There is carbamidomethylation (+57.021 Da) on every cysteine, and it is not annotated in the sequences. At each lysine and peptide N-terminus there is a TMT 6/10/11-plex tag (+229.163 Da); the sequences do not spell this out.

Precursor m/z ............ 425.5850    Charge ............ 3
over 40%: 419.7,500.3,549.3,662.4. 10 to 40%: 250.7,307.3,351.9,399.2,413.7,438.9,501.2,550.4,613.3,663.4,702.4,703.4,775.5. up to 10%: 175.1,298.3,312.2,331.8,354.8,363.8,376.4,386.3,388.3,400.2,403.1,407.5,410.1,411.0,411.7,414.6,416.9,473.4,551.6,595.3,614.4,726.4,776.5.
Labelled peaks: 175.1 is y1 +R | 312.2 is y2 +H | 399.2 is y3 +S | 500.3 is y4 +T | 250.7 is y4²⁺ | 613.3 is y5 +L | 307.3 is y5²⁺ | 726.4 is y6 +L | 363.8 is y6²⁺ | 386.3 is b2 +GV | 549.3 is b3 +Y | 662.4 is b4 +L | 331.8 is b4²⁺ | 775.5 is b5 +L | 388.3 is b5²⁺ | 438.9 is b6²⁺ +T | 595.3 is y5-H2O | 354.8 is y6-H2O²⁺ | 473.4 is b7-H2O²⁺ | 419.7 is precursor-H2O³⁺ | 400.2 is y3 M+1 | 501.2 is y4 M+1 | 550.4 is b3 M+1 | 614.4 is y5 M+1 | 663.4 is b4 M+1 | 776.5 is b5 M+1
Possible peptides:
  GVYLLTSHR - 0.99
Modified residues: only the fixed ones
Calculated mass: 1273.7346 Da
Mass error: -1.1 ppm
Explained intensity: 82%
Cleavages seen: 7 of 8
Protein: Retinol-binding protein 3 (Rbp3, P49194)
Observed mass: 1273.733 Da
Residues whose order the peaks leave open: G1-V2

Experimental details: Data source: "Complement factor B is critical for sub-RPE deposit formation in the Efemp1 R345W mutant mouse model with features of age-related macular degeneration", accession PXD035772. The origin of the sample is Mus musculus. For digestion, trypsin was used. The fragmentation method was CID, and the measurements were made on Orbitrap Fusion Lumos. The fragment scans are low resolution (about ±0.5 m/z).